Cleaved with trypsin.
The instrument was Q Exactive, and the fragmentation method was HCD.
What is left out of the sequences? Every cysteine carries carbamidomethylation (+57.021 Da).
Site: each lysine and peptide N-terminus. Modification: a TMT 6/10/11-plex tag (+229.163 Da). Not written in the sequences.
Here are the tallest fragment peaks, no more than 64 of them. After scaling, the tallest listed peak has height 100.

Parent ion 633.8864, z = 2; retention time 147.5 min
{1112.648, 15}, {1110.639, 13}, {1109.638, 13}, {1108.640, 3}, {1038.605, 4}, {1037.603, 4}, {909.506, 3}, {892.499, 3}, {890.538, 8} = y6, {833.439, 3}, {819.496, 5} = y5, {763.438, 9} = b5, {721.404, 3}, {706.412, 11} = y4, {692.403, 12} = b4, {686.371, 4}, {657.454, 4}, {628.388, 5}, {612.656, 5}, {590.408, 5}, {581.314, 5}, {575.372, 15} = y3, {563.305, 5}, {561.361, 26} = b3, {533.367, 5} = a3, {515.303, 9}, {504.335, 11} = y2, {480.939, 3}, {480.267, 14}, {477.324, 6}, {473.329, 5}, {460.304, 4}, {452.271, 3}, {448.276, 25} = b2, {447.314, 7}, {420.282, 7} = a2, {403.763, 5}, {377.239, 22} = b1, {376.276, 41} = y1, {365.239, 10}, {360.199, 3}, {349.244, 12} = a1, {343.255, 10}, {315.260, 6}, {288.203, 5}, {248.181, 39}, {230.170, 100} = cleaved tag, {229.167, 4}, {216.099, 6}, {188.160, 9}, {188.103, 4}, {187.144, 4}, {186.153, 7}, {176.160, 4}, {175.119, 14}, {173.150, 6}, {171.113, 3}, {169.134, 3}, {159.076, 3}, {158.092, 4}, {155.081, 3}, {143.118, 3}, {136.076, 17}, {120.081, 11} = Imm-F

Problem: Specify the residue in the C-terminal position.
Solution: K, that is, lysine.

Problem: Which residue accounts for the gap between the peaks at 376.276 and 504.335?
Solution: The distance between the peaks is 128.059, which fits the residue mass of glutamine (Q), 128.059.

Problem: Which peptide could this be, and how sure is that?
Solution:
1) FALMAQK | 99%

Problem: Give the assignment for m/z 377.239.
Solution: m/z 377.239 is b1: the first residue (F), charge 1+.

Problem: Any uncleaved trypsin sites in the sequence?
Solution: No missed sites.